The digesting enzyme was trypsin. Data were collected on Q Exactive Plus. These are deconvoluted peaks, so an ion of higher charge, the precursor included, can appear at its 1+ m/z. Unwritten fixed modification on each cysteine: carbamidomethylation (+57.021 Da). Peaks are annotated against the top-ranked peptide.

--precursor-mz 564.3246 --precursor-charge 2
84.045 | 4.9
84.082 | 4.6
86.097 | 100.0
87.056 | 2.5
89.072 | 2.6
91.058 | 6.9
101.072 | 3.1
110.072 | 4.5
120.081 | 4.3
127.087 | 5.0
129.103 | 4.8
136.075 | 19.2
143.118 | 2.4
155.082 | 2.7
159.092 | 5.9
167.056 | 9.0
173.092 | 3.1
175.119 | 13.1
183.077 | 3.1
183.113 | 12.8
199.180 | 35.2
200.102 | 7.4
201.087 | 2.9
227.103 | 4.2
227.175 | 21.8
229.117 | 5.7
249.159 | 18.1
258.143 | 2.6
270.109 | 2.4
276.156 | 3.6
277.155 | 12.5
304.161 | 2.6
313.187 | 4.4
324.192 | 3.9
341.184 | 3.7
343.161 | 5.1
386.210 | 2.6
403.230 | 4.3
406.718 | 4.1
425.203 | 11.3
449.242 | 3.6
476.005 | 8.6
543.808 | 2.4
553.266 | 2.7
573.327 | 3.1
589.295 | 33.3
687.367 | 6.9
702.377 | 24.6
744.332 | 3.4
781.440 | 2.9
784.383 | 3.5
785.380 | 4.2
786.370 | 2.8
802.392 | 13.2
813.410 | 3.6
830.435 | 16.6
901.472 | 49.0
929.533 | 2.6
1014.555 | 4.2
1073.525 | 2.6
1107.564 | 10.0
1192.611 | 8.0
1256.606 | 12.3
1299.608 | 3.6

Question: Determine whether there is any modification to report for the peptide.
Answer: No reportable modification.

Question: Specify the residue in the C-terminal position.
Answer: Arginine, i.e. R.

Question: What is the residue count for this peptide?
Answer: Number of residues: 10.

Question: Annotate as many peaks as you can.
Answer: y1 +R (175.119) | y2 +E (304.161) | y3 +V (403.230) | y5 +GE (589.295) | y6 +L (702.377) | y7 +Q (830.435) | y8 +A (901.472) | y9 +L (1014.555) | b2 +LL (227.175) | y7-NH3 (813.410) | y7-H2O^2 (406.718) | a2 (199.180) | int(AQ) (200.102) | int(EV) (229.117) | int(LAQ) (313.187) | immonium E-H2O (84.045) | immonium L/I (86.097) | immonium Q (101.072)

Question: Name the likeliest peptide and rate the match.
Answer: LLAQLGEVER
Match confidence: 99%
Other possibilities: none found